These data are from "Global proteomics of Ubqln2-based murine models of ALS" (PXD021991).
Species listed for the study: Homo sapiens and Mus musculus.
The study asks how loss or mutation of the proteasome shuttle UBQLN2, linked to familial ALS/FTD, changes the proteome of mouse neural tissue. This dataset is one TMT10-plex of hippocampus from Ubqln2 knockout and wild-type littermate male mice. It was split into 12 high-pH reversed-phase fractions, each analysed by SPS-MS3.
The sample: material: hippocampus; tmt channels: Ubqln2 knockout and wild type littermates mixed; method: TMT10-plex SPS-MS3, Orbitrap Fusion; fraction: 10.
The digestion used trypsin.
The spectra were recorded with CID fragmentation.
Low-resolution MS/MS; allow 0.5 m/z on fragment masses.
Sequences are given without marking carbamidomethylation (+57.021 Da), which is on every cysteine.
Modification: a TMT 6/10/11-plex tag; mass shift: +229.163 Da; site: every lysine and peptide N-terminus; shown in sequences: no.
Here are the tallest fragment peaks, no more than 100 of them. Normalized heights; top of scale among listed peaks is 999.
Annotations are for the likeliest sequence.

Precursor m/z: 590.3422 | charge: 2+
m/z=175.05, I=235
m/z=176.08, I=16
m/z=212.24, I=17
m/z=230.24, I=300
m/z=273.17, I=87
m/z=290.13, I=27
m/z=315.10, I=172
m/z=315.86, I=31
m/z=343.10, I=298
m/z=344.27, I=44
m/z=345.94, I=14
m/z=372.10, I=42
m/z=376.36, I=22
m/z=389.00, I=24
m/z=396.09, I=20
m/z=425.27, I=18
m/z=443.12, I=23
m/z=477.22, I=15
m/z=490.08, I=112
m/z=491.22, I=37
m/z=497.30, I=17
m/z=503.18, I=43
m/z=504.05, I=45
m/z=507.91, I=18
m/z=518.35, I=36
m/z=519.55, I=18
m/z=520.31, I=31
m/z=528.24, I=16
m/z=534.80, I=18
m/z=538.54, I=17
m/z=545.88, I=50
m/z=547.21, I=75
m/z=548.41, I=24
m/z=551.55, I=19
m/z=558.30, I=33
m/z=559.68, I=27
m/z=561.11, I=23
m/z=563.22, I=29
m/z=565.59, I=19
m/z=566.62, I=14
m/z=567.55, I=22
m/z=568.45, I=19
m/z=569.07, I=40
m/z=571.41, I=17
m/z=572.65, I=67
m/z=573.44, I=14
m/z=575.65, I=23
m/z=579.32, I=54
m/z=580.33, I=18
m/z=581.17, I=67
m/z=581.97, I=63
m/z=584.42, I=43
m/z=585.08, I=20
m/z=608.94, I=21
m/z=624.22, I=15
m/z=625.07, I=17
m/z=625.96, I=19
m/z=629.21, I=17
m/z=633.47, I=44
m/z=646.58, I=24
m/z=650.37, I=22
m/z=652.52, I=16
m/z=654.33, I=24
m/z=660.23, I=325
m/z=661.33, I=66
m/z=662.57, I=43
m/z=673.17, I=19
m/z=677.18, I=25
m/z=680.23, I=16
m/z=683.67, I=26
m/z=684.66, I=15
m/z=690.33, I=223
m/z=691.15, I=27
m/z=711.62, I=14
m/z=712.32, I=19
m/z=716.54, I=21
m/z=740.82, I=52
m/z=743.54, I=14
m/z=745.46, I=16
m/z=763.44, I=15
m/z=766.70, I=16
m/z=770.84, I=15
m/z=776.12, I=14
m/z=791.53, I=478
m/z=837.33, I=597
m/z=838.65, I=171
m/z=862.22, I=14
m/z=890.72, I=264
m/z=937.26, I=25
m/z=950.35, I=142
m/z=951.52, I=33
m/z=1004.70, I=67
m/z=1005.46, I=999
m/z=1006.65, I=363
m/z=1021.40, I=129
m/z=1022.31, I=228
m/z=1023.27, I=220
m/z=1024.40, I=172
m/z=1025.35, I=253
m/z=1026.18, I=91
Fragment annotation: y1 (175.05) | y2 (290.13) | y3 (389.00) | y4 (520.31) | y6 (690.33) | y7 (837.33) | b1 (343.10) | b2 (490.08) | b3 (547.21) | b4 (660.23) | b5 (791.53) | b7 (1005.46) | y2-NH3 (273.17) | y3-NH3 (372.10) | y4-NH3 (503.18) | a1 (315.10) | b2 13C (491.22) | b4 13C (661.33) | y6 13C (691.15) | b7 13C (1006.65)
Sequences that fit:
- IFGLMVDR (0.99)
Modifications: only the fixed ones | Calculated mass: 1178.6685 Da | Precursor mass error: +1.2 ppm | Backbone bonds with an ion: 7 of 7 | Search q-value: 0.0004 | Precursor neutral mass: 1178.670 Da